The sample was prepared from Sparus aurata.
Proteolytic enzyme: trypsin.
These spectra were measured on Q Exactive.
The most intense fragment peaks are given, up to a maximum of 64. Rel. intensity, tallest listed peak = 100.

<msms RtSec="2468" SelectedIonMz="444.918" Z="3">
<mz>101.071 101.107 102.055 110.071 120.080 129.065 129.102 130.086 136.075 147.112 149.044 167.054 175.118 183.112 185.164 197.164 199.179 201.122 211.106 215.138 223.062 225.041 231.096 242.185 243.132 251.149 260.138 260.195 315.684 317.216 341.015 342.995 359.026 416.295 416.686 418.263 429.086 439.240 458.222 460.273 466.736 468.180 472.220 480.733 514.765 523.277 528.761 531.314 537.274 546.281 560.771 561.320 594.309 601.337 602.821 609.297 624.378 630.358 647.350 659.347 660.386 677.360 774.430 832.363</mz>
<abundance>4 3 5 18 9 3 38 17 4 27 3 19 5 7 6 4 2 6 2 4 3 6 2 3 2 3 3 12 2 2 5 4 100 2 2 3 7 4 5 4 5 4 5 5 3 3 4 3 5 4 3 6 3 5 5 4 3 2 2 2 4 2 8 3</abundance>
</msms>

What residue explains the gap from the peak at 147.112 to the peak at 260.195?
The gap comes to 113.083. The residue that fits is leucine or isoleucine (L/I), residue mass 113.084.

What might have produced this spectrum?
KLESNHNHLLK (prob. 99%)

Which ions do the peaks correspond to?
- 129.102: y1-H2O
- 147.112: y1
- 110.071: imm H
- 130.086: y1-NH3
- 260.195: y2
- 480.733: b8 2+
- 537.274: b9 2+
- 102.055: imm E
- 472.220: b8-NH3 2+
- 602.821: y10 2+
- 468.180: ESNH internal
- 439.240: p-NH3 3+
- 546.281: y9 2+
- 528.761: b9-NH3 2+
- 242.185: b2
- 594.309: y10-NH3 2+
- 624.378: y5
- 101.107: a1

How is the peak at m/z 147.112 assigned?
m/z: 147.112 | Ion: y1 | Description: the last residue (K), charge 1+

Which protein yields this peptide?
Caveolae associated protein 2a (CAVIN2, A0A671W2Q9), residues 166 to 176.

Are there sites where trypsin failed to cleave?
1 missed: after K1.

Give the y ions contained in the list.
y1, y2, y5, y9 and y10.